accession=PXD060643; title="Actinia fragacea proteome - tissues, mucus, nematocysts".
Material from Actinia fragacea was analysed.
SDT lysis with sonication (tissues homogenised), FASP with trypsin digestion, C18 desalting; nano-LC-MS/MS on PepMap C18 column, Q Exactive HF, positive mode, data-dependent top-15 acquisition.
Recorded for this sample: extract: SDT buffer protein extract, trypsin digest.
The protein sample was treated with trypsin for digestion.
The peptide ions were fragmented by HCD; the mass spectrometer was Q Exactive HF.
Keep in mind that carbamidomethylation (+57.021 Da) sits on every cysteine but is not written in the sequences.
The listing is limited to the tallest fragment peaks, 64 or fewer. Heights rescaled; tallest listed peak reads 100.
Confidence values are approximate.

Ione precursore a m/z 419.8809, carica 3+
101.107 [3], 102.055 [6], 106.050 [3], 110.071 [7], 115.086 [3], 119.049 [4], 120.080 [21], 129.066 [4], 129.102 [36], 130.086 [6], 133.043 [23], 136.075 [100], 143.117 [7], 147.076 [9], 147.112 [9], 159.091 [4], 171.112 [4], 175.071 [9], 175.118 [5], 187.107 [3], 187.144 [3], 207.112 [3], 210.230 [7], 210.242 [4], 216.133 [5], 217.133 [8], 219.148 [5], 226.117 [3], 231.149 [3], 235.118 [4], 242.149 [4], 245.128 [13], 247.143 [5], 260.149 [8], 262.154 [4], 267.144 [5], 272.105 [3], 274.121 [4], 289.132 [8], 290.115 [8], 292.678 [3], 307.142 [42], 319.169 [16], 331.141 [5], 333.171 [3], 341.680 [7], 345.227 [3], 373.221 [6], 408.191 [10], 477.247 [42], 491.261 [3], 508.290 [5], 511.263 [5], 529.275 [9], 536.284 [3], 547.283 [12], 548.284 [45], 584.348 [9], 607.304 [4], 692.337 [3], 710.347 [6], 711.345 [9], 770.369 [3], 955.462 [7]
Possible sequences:
1. SSKPFYAGLCK - 0.99
PTMs: only the fixed ones
Chemical formula: C57H88N14O16S
Theoretical neutral mass: 1256.6223 Da
Mass error: -1.2 ppm
Bonds covered: 7 of 10
Explained peaks: 101.107 Imm-K, 120.080 Imm-F, 129.066 int(AG), 129.102 y1-H2O, 130.086 y1-NH3, 133.043 Imm-C(cam), 136.075 Imm-Y, 143.117 int(GL-CO), 147.076 a2, 147.112 y1, 171.112 int(GL), 175.071 b2, 216.133 int(SK), 217.133 int(PF-CO), 242.149 int(AGL), 245.128 int(PF), 274.121 int(LC), 289.132 y2-H2O, 290.115 y2-NH3, 307.142 y2, 331.141 int(GLC), 373.221 int(KPF), 408.191 int(PFY), 477.247 y4, 529.275 b5-H2O, 536.284 int(KPFY), 547.283 b5, 548.284 y5, 692.337 b6-H2O, 710.347 b6, 711.345 y6, 955.462 y8